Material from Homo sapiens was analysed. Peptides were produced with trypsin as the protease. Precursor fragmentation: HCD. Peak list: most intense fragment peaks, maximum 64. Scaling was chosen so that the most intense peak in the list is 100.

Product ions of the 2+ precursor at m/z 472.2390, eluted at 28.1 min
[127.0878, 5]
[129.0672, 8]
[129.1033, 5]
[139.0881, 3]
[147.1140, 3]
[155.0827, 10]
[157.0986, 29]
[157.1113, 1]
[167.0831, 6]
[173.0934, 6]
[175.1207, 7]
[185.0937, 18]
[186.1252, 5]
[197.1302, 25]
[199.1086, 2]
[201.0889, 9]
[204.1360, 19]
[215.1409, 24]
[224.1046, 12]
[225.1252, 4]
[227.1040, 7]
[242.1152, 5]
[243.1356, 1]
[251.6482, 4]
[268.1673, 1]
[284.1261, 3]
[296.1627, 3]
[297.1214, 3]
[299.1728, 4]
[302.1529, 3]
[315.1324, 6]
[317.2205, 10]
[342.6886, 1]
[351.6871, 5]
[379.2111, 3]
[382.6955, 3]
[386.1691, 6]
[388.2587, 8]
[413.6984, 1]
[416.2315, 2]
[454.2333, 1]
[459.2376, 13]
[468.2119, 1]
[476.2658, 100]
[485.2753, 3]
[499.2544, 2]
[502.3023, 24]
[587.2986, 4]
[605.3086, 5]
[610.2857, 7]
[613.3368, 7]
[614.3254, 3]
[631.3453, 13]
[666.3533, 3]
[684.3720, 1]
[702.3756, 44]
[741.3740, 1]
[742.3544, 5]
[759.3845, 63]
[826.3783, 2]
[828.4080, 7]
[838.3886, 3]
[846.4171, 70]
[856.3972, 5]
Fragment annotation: y1 175.1207; y3 379.2111; y4 476.2658; y5 605.3086; y6(2+) 351.6871; y7 759.3845; y8 846.4171; b2 185.0937; b3 242.1152; b5 468.2119; y1-H2O 157.1113; y4-NH3 459.2376; y5-H2O 587.2986; y7-H2O 741.3740; y7-NH3 742.3544; y8-H2O 828.4080; b2-H2O 167.0831; b3-H2O 224.1046; a2 157.0986; internal GP-CO 127.0878; internal GP 155.0827; internal PE-CO 199.1086; internal PE 227.1040; internal GPE 284.1261; internal PGF 302.1529
Top candidate: PSGPEPGFR
Probability: 0.99
Next best: n/a
Elemental formula: C42H62N12O13
Theoretical neutral mass: 942.4559 Da
Precursor mass error: +8.0 ppm
Share of listed intensity explained: 58%
Species: Homo sapiens
Stretches of unproven order: G7-F8